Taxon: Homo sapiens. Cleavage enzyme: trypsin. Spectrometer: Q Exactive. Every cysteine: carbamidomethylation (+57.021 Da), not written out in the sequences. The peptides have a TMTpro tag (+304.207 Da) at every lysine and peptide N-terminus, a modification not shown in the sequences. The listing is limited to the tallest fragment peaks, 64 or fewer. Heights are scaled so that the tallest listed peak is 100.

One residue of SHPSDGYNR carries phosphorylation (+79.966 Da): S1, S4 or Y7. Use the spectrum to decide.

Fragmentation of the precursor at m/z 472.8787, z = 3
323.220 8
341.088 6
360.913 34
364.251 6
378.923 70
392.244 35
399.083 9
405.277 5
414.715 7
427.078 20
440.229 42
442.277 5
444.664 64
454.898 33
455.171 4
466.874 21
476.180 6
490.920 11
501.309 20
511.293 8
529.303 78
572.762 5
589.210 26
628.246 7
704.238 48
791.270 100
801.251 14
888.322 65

SHPSDGY(+79.97)NR, with Y7 as the site. b5^2 at 414.715, y4 at 589.210 and y5 at 704.238: consistent with Y7, not with S4. Y7 fits b2 at 529.303, y6 at 791.270 and y7 at 888.322; the alternative, S1, fails to.

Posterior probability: 99%
Ion assignments: 589.210 is y4, 704.238 is y5, 791.270 is y6, 888.322 is y7, 444.664 is y7^2, 392.244 is b1, 529.303 is b2, 414.715 is b5^2, 511.293 is b2-H2O, 364.251 is a1, 501.309 is a2, 466.874 is precursor-H2O^3